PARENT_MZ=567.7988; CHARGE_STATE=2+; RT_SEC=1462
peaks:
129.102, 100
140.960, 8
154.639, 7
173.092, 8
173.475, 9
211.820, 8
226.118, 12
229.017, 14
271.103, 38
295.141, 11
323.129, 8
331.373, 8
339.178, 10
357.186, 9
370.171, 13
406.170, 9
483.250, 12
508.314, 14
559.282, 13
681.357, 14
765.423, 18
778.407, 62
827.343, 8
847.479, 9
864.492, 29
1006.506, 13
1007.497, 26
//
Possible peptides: {"KNNPPTIVHD": "99%"}
PTMs: none
Elemental formula: C49H79N15O16
Intensity explained: 50%
Bond coverage: 5 of 9
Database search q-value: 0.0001
Organism: Homo sapiens
Labelled peaks:
271.103	y2
370.171	y3
483.250	y4
681.357	y6
778.407	y7
357.186	b3
765.423	b7
864.492	b8
226.118	b2-NH3
339.178	b3-H2O
559.282	precursor-NH3²⁺
508.314	internal PPTIV

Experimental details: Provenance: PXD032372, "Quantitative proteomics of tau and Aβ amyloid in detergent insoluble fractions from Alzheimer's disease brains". Species of origin: Homo sapiens. The sample: material: frontal cortex; clinical group: Alzheimer's disease. Peptides were produced with Lys-N as the protease. Fragmentation was carried out by HCD, with Orbitrap Eclipse as the instrument.